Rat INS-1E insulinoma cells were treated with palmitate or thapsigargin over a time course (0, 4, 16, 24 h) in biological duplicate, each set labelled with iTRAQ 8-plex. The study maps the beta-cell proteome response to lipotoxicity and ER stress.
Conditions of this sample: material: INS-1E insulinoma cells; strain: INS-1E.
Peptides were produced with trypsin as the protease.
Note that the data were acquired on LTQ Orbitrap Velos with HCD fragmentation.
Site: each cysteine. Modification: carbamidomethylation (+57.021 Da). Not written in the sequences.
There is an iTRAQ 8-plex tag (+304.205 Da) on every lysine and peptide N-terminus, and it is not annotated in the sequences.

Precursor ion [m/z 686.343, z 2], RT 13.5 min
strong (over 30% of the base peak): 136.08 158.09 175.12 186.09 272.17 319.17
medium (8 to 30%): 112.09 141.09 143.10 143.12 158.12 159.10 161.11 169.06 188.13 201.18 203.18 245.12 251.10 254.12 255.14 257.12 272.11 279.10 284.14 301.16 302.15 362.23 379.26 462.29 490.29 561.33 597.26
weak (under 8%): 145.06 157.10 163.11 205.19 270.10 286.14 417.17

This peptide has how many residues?
A total of 10 residues.

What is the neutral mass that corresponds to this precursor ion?
Evaluating 2 × (m/z − 1.00728) gives 1370.671 Da.

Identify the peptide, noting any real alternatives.
GQAVDYDGSR, 0.99

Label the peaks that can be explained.
175.12 = y1, 319.17 = y3, 597.26 = y5, 362.23 = b1, 490.29 = b2, 561.33 = b3, 158.09 = y1-NH3, 245.12 = y2-NH3, 301.16 = y3-H2O, 302.15 = y3-NH3, 417.17 = y4-NH3, 462.29 = a2, 145.06 = int GS, 251.10 = int DY-CO, 279.10 = int DY, 286.14 = int AVD, 112.09 = imm. R-NH3, 136.08 = imm. Y

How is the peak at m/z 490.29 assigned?
The ion b2 gives the peak at m/z 490.29; it corresponds to the first 2 residues (GQ), charge 1+.

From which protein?
Protein disulfide-isomerase A4 (Pdia4, P38659, Rattus norvegicus), residues 144 to 153.

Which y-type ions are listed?
y1, y3 and y5.

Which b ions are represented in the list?
b1, b2 and b3.